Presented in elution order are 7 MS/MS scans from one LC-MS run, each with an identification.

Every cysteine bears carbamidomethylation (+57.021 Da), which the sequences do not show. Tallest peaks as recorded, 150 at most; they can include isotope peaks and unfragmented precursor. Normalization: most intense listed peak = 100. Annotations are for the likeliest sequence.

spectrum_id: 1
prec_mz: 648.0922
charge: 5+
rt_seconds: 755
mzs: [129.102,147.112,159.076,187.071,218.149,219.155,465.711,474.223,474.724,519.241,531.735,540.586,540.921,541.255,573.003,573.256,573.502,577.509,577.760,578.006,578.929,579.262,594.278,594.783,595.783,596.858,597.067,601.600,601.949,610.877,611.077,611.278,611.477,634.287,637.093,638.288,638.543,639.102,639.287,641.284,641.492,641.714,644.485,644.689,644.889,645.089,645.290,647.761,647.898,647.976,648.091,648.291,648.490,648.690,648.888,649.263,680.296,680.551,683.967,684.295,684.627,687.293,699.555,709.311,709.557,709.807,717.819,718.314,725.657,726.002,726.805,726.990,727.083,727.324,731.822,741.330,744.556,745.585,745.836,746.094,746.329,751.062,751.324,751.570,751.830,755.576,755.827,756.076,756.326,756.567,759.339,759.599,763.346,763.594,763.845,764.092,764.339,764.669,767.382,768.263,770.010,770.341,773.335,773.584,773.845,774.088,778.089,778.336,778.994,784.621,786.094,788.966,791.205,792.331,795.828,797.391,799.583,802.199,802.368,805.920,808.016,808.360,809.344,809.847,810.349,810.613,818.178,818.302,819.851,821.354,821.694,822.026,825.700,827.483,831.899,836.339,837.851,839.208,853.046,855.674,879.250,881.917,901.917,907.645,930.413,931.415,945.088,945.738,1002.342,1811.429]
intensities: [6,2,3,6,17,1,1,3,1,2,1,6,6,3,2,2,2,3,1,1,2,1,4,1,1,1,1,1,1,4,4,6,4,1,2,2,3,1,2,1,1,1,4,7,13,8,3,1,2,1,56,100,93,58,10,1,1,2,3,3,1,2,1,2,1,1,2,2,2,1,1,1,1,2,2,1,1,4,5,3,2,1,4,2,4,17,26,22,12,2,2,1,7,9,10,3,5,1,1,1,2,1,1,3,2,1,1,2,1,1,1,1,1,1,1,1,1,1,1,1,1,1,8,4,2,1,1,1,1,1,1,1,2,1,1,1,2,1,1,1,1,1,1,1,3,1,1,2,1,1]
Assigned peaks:
y1-H2O	129.10
y1	147.11
a2	159.08
b2	187.07
y2	218.15
y2 13C	219.16
b9++	465.71
y9++	474.22
y9++ 13C	474.72
y5	519.24
y10++	531.74
y15+++	540.59
y15+++ 13C	540.92
y15+++ 13C2	541.26
y16+++	578.93
y16+++ 13C	579.26
b11++	594.28
b11++ 13C	594.78
b17+++	601.60
y28^5	610.88
y28^5 13C	611.08
y28^5 13C2	611.28
y28^5 13C3	611.48
precursor-H2O^5	644.49
precursor-NH3^5	644.69
precursor-NH3^5 13C	644.89
precursor-NH3^5 13C2	645.09
precursor-NH3^5 13C3	645.29
precursor^5	648.09
precursor^5 13C	648.29
precursor^5 13C2	648.49
precursor^5 13C3	648.69
y19+++	683.97
y19+++ 13C	684.30
y19+++ 13C2	684.63
b7	687.29
y13-NH3++	709.31
y13-NH3++ 13C	709.81
y13++	717.82
b20+++	725.66
b14++	751.83
y22+++	808.02
b15++	809.34
b15++ 13C	809.85
b15++ 13C2	810.35
b16++	837.85
b9	930.41
b9 13C	931.42
Best match: GEAGKEDKDEKGEEDGKEDKN[+0.9840]GNEKGEDAK
Probability correct: 0.85
Source protein: High mobility group nucleosome-binding domain-containing protein 5 (HMGN5, P82970)

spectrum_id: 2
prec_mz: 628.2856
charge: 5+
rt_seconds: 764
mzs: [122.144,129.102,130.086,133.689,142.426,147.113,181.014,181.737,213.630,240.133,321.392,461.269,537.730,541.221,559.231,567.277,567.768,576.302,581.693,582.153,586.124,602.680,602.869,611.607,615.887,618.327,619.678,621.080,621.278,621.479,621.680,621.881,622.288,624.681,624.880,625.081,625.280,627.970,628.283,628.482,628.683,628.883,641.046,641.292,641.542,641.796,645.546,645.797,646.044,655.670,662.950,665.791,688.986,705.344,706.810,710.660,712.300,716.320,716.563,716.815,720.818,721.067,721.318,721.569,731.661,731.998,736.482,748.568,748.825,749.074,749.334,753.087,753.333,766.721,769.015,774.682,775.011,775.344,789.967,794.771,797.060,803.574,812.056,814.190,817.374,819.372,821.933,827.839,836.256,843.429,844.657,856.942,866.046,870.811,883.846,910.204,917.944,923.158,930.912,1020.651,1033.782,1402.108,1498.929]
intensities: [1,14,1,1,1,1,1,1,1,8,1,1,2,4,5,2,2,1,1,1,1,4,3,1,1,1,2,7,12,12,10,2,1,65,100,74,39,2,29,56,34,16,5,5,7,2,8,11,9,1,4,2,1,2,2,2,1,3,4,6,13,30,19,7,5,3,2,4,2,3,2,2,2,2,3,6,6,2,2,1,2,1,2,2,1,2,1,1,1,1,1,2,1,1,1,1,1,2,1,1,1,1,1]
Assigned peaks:
y1-H2O	129.10
y1-NH3	130.09
y1	147.11
b2-H2O	240.13
y4	461.27
b9++	537.73
b5-H2O	541.22
b5	559.23
y10++	567.28
y5	576.30
b15+++	611.61
precursor-H2O^5	624.68
precursor-NH3^5	624.88
precursor-NH3^5 13C	625.08
precursor-NH3^5 13C2	625.28
precursor^5	628.28
precursor^5 13C	628.48
precursor^5 13C2	628.68
precursor^5 13C3	628.88
y6	705.34
y19+++	731.66
y19+++ 13C	732.00
y20+++	774.68
y20+++ 13C	775.01
y20+++ 13C2	775.34
y21+++	817.37
y7	819.37
Best match: EKGEDEKEEEDRKETGDGKENEDGKEK
Probability correct: 0.90
Source protein: High mobility group nucleosome-binding domain-containing protein 5 (HMGN5, P82970)

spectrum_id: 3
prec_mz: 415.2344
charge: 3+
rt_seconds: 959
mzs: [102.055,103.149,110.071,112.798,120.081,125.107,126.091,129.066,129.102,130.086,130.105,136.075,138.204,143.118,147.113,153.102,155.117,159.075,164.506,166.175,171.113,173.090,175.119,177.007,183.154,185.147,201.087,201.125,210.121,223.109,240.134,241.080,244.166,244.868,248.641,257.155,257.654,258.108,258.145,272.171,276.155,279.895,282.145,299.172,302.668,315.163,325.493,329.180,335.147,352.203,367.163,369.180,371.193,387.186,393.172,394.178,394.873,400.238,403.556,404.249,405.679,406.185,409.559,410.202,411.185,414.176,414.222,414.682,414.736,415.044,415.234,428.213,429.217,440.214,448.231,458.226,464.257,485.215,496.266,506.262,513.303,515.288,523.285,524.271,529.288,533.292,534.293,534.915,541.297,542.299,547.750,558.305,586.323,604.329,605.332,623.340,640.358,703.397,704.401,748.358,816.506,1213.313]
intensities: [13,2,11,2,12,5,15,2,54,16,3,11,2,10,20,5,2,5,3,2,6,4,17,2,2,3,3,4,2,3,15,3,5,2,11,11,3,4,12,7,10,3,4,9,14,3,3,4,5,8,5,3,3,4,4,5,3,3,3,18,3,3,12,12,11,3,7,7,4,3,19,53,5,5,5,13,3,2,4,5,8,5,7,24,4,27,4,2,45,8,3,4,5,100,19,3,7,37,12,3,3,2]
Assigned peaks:
imm(E)	102.06
y1-H2O	129.10
y1-NH3	130.09
y1-H2O 13C	130.11
a1	143.12
y1	147.11
b1	171.11
internal AE-CO	173.09
internal AE	201.09
internal QE	258.11
y2-H2O	258.15
y2	276.16
b2-NH3	282.15
b2	299.17
y5++	302.67
internal AEK	329.18
y6++	352.20
internal QEI	371.19
internal EKE	387.19
y3	404.25
precursor-NH3+++	409.56
b3-H2O	410.20
b3-NH3	411.19
precursor+++	415.23
b3	428.21
b3 13C	429.22
internal AEKE	458.23
y8-H2O++	464.26
a4	513.30
b4-H2O	523.29
b4-NH3	524.27
y4	533.29
y4 13C	534.29
b4	541.30
b4 13C	542.30
y5-H2O	586.32
y5	604.33
y5 13C	605.33
b5-NH3	623.34
y6	703.40
y6 13C	704.40
Best match: [+42.0106]-KQEIVAEKEK
Probability correct: 0.99
Source protein: Coronin-1C (CORO1C, Q9ULV4)

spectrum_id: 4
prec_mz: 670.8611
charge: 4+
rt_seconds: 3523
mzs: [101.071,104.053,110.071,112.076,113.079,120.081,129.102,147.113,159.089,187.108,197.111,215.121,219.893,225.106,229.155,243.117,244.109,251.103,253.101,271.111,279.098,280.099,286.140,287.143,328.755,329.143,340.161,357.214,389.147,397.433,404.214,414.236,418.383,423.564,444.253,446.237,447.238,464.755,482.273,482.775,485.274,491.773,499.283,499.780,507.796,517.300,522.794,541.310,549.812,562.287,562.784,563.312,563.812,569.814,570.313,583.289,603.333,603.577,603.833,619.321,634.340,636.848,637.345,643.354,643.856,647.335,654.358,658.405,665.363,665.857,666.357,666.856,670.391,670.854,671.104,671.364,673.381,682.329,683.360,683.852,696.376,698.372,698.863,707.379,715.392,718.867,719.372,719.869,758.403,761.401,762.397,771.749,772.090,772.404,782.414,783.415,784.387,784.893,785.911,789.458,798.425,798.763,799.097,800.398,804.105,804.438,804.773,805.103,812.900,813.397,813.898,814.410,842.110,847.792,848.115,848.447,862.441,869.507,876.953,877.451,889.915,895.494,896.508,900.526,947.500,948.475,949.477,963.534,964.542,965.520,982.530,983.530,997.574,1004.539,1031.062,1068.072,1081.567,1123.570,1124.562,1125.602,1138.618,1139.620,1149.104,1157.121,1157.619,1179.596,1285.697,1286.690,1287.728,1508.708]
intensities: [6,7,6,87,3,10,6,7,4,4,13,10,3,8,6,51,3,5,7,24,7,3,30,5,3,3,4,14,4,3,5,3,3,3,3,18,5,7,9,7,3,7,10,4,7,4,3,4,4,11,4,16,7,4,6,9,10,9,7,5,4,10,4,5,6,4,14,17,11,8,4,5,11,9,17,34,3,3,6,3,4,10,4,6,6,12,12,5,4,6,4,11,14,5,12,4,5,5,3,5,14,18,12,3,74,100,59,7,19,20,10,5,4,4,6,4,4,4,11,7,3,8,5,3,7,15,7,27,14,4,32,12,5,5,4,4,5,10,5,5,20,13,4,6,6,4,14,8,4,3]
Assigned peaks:
imm(Q)	101.07
imm(M)	104.05
imm(H)	110.07
a1	112.08
a1 13C	113.08
imm(F)	120.08
y1-H2O	129.10
y1	147.11
internal VS	187.11
a2	243.12
b2-H2O	253.10
b2	271.11
internal PNQ	340.16
internal GVSL	357.21
y3	404.21
b8++	464.76
y8++	491.77
y4-H2O	499.28
y4	517.30
y9++	541.31
y10++	569.81
b10++	570.31
y21++++	603.33
b11++	634.34
y11++	643.35
y11++ 13C	643.86
y5	654.36
internal PPRPPL	658.41
precursor++++	670.85
precursor++++ 13C	671.10
b12++	698.37
y12-NH3++	698.86
y12++	707.38
y20+++	771.75
y20+++ 13C	772.09
y6	782.41
y6 13C	783.42
b14++	800.40
y21+++	804.11
y21+++ 13C	804.44
y21+++ 13C2	804.77
y21+++ 13C3	805.10
y22+++	847.79
y15++	876.95
y15++ 13C	877.45
y7	895.49
y8-NH3	965.52
y8	982.53
y8 13C	983.53
y10	1138.62
y10 13C	1139.62
y20++	1157.12
y20++ 13C	1157.62
y11	1285.70
y11 13C	1286.69
Best match: [+42.0106]-PMPPRPPLPNQQFGVSLQHLQEK
Probability correct: 0.99
Source protein: Rho GTPase-activating protein 1 (ARHGAP1, Q07960)

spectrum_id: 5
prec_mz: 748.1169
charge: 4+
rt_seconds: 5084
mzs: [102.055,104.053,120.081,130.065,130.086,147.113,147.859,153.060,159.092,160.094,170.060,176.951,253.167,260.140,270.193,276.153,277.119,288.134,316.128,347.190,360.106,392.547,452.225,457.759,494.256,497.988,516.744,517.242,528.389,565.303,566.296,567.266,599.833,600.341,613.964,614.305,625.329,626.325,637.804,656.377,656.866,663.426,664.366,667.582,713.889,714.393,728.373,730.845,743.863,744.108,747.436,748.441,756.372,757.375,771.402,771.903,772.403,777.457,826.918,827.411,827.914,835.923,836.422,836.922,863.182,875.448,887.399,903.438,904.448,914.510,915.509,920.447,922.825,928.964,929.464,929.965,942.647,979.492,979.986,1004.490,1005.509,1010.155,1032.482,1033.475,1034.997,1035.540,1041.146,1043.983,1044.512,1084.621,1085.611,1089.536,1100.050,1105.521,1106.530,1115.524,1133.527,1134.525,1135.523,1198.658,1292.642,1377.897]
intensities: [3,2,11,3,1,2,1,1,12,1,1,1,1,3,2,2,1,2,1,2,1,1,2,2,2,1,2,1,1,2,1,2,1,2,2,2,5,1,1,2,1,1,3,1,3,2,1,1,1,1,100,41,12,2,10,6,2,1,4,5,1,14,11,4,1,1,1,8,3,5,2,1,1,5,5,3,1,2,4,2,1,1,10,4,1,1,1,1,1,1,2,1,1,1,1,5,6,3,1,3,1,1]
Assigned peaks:
imm(E)	102.06
imm(M)	104.05
imm(F)	120.08
y1-NH3	130.09
y1	147.11
imm(W)	159.09
imm(W) 13C	160.09
b2-NH3	253.17
internal TW-CO	260.14
b2	270.19
y2	276.15
internal FE	277.12
internal TW	288.13
internal WE	316.13
y3	347.19
internal EDD	360.11
b7++	452.23
y8++	457.76
y4	494.26
b8++	516.74
b8++ 13C	517.24
y5	565.30
b9++	567.27
y11++	599.83
b5	625.33
y12++	656.38
y6	664.37
y13++	713.89
y13++ 13C	714.39
a6	728.37
precursor-NH3++++	743.86
precursor-NH3++++ 13C	744.11
b6	756.37
b6 13C	757.38
y14++	771.40
y14++ 13C	771.90
y14++ 13C2	772.40
y7	777.46
y15-H2O++	826.92
y15-NH3++	827.41
y15-NH3++ 13C	827.91
y15++	835.92
y15++ 13C	836.42
y15++ 13C2	836.92
a7	875.45
b14-H2O++	887.40
b7	903.44
b7 13C	904.45
y8	914.51
y8 13C	915.51
y16-NH3++	920.45
y16++	928.96
y16++ 13C	929.46
y16++ 13C2	929.97
y17++	979.49
y17++ 13C	979.99
a8	1004.49
b8	1032.48
y18-H2O++	1035.00
y10	1084.62
b9-H2O	1115.52
b9	1133.53
b9 13C	1134.53
b9 13C2	1135.52
y11	1198.66
Best match: LRPEEMFETWEDDLNGIHIVAFAEK
Probability correct: 0.99
Source protein: Calsequestrin-2 (CASQ2, O14958)

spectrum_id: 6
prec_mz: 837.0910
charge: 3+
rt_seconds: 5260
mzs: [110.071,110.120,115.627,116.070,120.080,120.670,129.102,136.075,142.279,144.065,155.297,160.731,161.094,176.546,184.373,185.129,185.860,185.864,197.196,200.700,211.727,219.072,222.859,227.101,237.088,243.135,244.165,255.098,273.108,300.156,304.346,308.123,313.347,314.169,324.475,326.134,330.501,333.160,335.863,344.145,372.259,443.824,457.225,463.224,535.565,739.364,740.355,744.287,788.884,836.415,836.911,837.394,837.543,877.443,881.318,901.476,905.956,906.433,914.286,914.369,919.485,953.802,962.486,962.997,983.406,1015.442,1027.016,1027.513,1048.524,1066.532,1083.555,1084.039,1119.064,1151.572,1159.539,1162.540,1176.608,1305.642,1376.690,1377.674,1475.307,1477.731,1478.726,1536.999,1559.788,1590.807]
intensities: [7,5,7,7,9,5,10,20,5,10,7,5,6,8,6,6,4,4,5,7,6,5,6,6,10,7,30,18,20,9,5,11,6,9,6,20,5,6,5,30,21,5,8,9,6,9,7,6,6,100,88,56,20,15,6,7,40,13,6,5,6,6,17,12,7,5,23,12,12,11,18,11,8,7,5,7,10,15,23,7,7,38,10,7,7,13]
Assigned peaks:
imm(F)	120.08
y1-H2O	129.10
imm(Y)	136.08
a1	144.07
internal AI	185.13
internal IE	243.14
y2	244.17
b2-H2O	255.10
b2	273.11
internal ELG	300.16
internal AIE	314.17
b3-H2O	326.13
b3	344.15
y3	372.26
b4	457.23
y12++	739.36
y14++	877.44
y7	901.48
y15++	905.96
y16++	962.49
y17++	1027.02
y17++ 13C	1027.51
y18++	1083.56
y19++	1119.06
y9	1176.61
y10	1305.64
y11	1376.69
y12	1477.73
y12 13C	1478.73
y13	1590.81
Best match: [+42.0106]-ETAIELGYLTAEQFDEWVKPK
Probability correct: 0.99
Source protein: Fumarate hydratase, mitochondrial (FH, P07954)

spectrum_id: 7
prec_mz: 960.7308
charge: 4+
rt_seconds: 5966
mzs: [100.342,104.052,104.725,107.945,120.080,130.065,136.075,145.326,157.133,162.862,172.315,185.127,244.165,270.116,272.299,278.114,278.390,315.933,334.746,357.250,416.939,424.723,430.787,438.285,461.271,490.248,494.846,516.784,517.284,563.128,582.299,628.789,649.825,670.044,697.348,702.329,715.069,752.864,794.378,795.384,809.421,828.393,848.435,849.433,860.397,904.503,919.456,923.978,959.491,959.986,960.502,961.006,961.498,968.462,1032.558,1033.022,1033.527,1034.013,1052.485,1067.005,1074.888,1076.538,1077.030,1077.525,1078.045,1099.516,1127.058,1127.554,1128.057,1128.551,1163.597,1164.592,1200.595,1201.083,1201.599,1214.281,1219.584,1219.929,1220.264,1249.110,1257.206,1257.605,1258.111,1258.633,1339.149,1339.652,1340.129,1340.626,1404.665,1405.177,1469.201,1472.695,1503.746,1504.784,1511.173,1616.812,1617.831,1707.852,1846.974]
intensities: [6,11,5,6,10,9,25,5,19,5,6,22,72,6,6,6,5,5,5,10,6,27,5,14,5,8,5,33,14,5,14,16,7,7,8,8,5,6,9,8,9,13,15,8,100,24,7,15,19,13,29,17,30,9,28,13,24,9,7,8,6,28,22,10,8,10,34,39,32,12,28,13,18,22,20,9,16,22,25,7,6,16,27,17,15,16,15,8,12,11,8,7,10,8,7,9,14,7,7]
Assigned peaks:
imm(M)	104.05
imm(F)	120.08
imm(Y)	136.08
a2	157.13
b2	185.13
y2	244.17
internal YN	278.11
y3	357.25
b4	438.29
b10++	516.78
b10++ 13C	517.28
b11++	582.30
b14++	794.38
b9	904.50
y16++	923.98
b10	1032.56
y18++	1033.02
y18++ 13C	1033.53
y19++	1076.54
y19++ 13C	1077.03
y19++ 13C2	1077.53
y20++	1127.06
y20++ 13C	1127.55
y20++ 13C2	1128.06
y20++ 13C3	1128.55
b11	1163.60
b11 13C	1164.59
y21++	1200.60
y22-NH3++	1249.11
y22++	1257.61
y22++ 13C	1258.11
y23++	1339.15
y23++ 13C	1339.65
y24++	1404.67
y24++ 13C	1405.18
y13	1503.75
y14	1616.81
Best match: IAPRPPNSAQMYNFTSFAMVLNEVDKDMESVIPK
Probability correct: 0.90
Source protein: Oxysterol-binding protein-related protein 1 (OSBPL1A, Q9BXW6)

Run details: Origin (species): Homo sapiens. The proteins were cleaved with trypsin. The technique used to fragment the peptides was HCD.